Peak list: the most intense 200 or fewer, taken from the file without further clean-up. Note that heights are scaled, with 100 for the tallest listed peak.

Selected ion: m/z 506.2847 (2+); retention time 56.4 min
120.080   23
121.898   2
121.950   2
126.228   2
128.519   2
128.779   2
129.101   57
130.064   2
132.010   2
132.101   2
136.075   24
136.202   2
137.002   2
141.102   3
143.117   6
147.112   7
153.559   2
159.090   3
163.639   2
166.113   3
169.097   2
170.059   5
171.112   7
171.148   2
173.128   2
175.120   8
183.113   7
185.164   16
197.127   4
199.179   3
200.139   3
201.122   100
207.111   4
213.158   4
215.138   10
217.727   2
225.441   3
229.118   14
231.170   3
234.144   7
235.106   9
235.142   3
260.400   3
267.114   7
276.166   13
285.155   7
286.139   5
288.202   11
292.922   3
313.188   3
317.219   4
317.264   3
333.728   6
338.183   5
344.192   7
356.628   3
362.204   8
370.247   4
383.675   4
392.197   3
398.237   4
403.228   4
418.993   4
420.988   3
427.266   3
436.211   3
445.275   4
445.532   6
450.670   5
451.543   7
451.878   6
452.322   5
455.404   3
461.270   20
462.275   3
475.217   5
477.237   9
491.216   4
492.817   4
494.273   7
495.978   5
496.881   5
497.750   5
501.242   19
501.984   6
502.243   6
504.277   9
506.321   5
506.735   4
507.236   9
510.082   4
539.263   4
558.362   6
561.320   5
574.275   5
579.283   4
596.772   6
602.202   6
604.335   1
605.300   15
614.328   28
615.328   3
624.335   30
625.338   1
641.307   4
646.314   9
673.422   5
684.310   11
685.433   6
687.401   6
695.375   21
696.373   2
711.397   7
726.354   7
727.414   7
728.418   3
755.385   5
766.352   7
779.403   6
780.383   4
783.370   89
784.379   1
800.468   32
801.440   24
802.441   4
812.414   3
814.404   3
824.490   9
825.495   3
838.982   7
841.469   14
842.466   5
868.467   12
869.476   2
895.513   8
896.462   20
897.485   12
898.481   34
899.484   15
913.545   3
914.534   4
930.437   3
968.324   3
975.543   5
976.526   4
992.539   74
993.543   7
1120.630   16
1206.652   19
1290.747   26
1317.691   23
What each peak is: 136.075 (immonium Y), 143.117 (a2), 171.112 (b2), 175.120 (y1), 285.155 (b3), 338.183 (y2), 370.247 (a4), 398.237 (b4), 501.242 (y3), 502.243 (y3 M+1), 614.328 (y4), 615.328 (y4 M+1), 727.414 (y5), 728.418 (y5 M+1), 841.469 (y6), 842.466 (y6 M+1), 898.481 (y7), 899.484 (y7 M+1)
Best candidate: IGNLLYYR
ID confidence: 0.90
Modifications: none
Molecular formula: C48H74N12O12
Error: -0.1 ppm
Share of listed intensity explained: 15%
Bonds covered: 7 of 7
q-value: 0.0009
Observed mass: 1010.555 Da
Cleavage: one end was not made by the enzyme

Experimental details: The sample derives from Homo sapiens. Sample details: material: kidney matrix stone; clinical group: nephrolithiasis; extract: guanidine HCl/EDTA protein extract, tryptic digest. The protease here was trypsin. Note that the instrument was Orbitrap Fusion.